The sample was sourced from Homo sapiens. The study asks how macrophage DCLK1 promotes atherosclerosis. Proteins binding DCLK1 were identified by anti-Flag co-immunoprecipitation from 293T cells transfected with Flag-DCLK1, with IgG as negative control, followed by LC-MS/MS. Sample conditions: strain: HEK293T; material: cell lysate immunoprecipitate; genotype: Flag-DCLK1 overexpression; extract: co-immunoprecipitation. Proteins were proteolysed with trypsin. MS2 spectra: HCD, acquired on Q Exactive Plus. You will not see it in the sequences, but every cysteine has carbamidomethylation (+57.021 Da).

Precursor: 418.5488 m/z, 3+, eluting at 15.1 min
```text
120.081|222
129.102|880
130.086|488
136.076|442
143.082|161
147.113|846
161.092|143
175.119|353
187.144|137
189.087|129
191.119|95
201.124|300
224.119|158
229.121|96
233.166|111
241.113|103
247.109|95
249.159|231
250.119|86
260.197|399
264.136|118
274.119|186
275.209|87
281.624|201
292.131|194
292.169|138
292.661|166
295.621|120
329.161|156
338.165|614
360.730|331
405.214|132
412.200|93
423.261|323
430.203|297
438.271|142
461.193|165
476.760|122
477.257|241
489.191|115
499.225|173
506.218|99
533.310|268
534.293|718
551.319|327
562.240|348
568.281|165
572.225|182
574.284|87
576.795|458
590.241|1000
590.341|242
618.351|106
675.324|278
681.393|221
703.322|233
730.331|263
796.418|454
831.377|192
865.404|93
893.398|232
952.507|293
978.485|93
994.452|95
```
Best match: TGRDCIQYIK 99%
Chemical formula: C53H88N16O17S
Theoretical neutral mass: 1252.6234 Da
Error: +0.9 ppm
Backbone bonds with an ion: 7 of 9
Measured neutral mass: 1252.625 Da
Order not fixed by the main ion series: G2-D4
Fragment matches:
```text
120.081|222 "?"
129.102|880 "y1-H2O"
130.086|488 "y1-NH3"
136.076|442 "imm. Y"
143.082|161 "?"
147.113|846 "y1"
161.092|143 "?"
175.119|353 "?"
187.144|137 "?"
189.087|129 "?"
191.119|95 "?"
201.124|300 "?"
224.119|158 "?"
229.121|96 "?"
233.166|111 "?"
241.113|103 "?"
247.109|95 "?"
249.159|231 "?"
250.119|86 "?"
260.197|399 "y2"
264.136|118 "?"
274.119|186 "?"
275.209|87 "?"
281.624|201 "?"
292.131|194 "?"
292.169|138 "?"
292.661|166 "?"
295.621|120 "b5++"
329.161|156 "?"
338.165|614 "?"
360.730|331 "?"
405.214|132 "int(IQY)"
412.200|93 "?"
423.261|323 "y3"
430.203|297 "b4"
438.271|142 "?"
461.193|165 "?"
476.760|122 "?"
477.257|241 "?"
489.191|115 "int(GRDC)"
499.225|173 "?"
506.218|99 "?"
533.310|268 "y4-H2O"
534.293|718 "y4-NH3"
551.319|327 "y4"
562.240|348 "a5"
568.281|165 "y9-NH3++"
572.225|182 "b5-H2O"
574.284|87 "?"
576.795|458 "y9++"
590.241|1000 "b5"
590.341|242 "?"
618.351|106 "?"
675.324|278 "a6"
681.393|221 "?"
703.322|233 "b6"
730.331|263 "?"
796.418|454 "?"
831.377|192 "b7"
865.404|93 "?"
893.398|232 "?"
952.507|293 "?"
978.485|93 "?"
994.452|95 "?"
```